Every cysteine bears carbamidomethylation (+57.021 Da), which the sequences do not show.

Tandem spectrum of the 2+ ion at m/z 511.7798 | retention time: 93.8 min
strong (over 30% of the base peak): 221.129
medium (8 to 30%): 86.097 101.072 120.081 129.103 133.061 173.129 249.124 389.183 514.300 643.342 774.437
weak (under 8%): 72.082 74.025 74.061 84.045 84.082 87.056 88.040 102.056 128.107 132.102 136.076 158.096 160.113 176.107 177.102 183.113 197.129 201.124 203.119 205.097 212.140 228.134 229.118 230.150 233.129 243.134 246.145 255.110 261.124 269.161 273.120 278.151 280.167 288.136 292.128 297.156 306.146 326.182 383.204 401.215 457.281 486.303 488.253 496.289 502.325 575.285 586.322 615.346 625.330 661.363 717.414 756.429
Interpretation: TFGGGTKLEI (prob. 0.25); or TFGGGTKLEL (prob. 0.25)
Mass alone cannot separate the I and L versions.
Peaks accounted for (first sequence): 221.129 a2; 86.097 L/I immonium; 120.081 F immonium; 774.437 y8; 249.124 b2; 84.082 K-NH3 immonium; 177.102 internal FG-CO; 74.061 a1; 132.102 y1; 84.045 E-H2O immonium; 243.134 y2-H2O; 273.120 internal GGGT; 230.150 internal TK; 205.097 internal FG; 502.325 y4; 212.140 internal TK-H2O; 306.146 b3; 278.151 a3; 717.414 y7; 756.429 y8-H2O; 102.056 E immonium; 288.136 b3-H2O

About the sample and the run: Proteins were cut into peptides with trypsin. The spectra come from Q Exactive HF, and fragmentation was by HCD.